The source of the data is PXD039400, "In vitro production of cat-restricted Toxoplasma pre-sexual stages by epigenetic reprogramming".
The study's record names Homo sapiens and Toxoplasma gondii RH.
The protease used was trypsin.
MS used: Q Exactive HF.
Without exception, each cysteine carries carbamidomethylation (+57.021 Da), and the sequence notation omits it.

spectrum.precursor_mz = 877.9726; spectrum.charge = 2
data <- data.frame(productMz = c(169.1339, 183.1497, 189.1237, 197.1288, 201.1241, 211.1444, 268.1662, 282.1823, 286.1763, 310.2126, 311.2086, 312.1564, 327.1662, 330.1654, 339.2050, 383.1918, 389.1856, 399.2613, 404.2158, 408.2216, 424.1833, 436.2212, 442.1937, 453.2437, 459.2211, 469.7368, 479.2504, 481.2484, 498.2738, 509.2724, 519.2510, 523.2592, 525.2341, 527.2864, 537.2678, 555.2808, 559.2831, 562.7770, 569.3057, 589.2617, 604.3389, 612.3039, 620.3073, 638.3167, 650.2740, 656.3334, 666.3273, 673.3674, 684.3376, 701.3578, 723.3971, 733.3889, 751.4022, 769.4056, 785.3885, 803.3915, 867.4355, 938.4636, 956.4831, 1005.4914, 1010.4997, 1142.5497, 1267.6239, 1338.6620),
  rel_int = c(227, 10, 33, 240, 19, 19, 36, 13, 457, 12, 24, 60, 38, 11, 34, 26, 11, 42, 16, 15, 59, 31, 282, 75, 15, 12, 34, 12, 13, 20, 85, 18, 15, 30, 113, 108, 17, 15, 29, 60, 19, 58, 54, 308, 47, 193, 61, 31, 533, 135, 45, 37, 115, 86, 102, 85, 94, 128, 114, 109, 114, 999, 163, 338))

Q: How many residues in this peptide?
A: 18 amino acid residues.

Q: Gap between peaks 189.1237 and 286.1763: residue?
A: A gap of 97.0526 fits proline (P), residue mass 97.0528.

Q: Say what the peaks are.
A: 189.1237 y2 +VA | 286.1763 y3 +P | 399.2613 y4 +L | 268.1662 b3 +GPL | 339.2050 b4 +A | 453.2437 b5 +N | 701.3578 b7 +TF | 956.4831 b10 +PSA | 1142.5497 b12 +AD | 436.2212 b5-NH3 | 537.2678 b6-NH3 | 684.3376 b7-NH3 | 867.4355 b9-H2O | 1010.4997 b11-NH3 | 1338.6620 b14-H2O | 311.2086 a4 | 673.3674 a7 | 169.1339 int. PV-CO | 183.1497 int. PL-CO | 197.1288 int. PV | 211.1444 int. PL | 282.1823 int. PLA | 310.2126 int. LPV | 312.1564 int. DIT-H2O | 327.1662 int. PSAA | 330.1654 int. DIT | 442.1937 int. PSAAD | 555.2808 int. PSAADI

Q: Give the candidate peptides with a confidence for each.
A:
1) GPLANTFPSAADITLPVA (99%)

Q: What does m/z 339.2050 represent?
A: The ion b4 accounts for m/z 339.2050: the first 4 residues (GPLA), charge 1+.